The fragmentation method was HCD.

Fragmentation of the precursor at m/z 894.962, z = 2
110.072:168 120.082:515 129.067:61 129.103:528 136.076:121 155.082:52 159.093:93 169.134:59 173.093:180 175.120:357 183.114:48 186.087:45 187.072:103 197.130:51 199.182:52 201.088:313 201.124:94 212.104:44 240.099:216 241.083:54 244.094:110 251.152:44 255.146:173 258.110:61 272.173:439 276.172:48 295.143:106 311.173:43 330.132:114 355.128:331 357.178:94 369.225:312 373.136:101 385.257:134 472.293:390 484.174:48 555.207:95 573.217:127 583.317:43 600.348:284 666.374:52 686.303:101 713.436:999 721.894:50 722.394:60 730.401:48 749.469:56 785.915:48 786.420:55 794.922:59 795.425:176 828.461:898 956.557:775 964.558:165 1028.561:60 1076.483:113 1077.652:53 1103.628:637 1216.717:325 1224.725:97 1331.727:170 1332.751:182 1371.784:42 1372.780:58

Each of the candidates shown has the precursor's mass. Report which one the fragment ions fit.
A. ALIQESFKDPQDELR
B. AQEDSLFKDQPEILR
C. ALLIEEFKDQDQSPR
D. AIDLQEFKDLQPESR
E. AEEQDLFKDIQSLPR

E
b and y ions matched to peaks: 1 for A, 2 for B, 2 for C, 1 for D and 19 for E.

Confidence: 0.99
Fragment annotation: [(120.082, "Imm-F"), (173.093, "a2"), (175.120, "y1"), (183.114, "internal-SL-H2O"), (201.088, "b2"), (201.124, "internal-SL"), (240.099, "internal-EQ-H2O"), (244.094, "internal-QD"), (255.146, "y2-NH3"), (258.110, "internal-EQ"), (272.173, "y2"), (276.172, "internal-FK"), (330.132, "b3"), (355.128, "internal-EQD-H2O"), (357.178, "internal-QDL"), (373.136, "internal-EQD"), (385.257, "y3"), (472.293, "y4"), (555.207, "b5-H2O"), (573.217, "b5"), (583.317, "y5-NH3"), (600.348, "y5"), (666.374, "y11 2+"), (686.303, "b6"), (713.436, "y6"), (721.894, "y12-NH3 2+"), (722.394, "y12-NH3 2+ 13C"), (730.401, "y12 2+"), (785.915, "y13-H2O 2+"), (786.420, "y13-H2O 2+ 13C"), (794.922, "y13 2+"), (828.461, "y7"), (956.557, "y8"), (1076.483, "b9"), (1103.628, "y9"), (1216.717, "y10"), (1331.727, "y11")]